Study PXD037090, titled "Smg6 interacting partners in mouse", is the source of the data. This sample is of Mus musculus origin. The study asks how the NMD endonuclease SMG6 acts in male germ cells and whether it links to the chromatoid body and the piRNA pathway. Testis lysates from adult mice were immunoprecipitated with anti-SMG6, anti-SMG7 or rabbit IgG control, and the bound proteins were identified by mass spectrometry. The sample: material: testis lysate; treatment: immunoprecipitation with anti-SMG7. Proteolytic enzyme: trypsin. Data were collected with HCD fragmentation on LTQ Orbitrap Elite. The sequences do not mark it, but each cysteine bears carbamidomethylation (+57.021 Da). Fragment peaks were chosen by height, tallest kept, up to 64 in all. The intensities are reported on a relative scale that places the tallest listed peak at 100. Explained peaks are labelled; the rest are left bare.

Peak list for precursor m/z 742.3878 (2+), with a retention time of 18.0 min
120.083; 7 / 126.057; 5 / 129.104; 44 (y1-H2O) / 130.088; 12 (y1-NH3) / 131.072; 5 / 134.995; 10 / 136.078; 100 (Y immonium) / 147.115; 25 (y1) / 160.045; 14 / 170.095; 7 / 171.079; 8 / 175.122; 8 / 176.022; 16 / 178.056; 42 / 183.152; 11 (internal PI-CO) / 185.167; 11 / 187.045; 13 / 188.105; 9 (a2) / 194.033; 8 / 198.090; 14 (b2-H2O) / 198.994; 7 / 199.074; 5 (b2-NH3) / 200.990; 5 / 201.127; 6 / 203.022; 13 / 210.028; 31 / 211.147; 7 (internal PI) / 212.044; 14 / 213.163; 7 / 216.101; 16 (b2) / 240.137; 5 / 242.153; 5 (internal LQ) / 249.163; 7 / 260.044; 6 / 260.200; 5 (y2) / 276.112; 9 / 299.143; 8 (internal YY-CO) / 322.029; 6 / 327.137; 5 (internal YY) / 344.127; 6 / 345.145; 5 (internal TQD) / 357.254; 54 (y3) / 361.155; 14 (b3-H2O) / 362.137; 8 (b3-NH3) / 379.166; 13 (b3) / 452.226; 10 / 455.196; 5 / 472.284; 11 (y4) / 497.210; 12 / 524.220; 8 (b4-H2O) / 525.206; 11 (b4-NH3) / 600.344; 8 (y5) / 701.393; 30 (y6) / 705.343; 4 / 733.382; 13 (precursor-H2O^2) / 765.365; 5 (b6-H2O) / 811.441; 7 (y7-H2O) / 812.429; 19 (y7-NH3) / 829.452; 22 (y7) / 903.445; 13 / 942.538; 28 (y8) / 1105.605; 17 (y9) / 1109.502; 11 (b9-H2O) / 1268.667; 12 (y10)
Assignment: QSYYLQTQDPIK (prob. 90%)
Modifications: none | Monoisotopic mass: 1482.7355 Da | Error: +17.2 ppm | Explained intensity: 64% | Bonds covered: 10 of 11 | Source protein: Nonsense-mediated mRNA decay factor SMG7 (Smg7, Q5RJH6) | Position in protein: 769-780 | Species: Mus musculus | Measured neutral mass: 1482.761 Da | Residues the ladder does not order: Q1-S2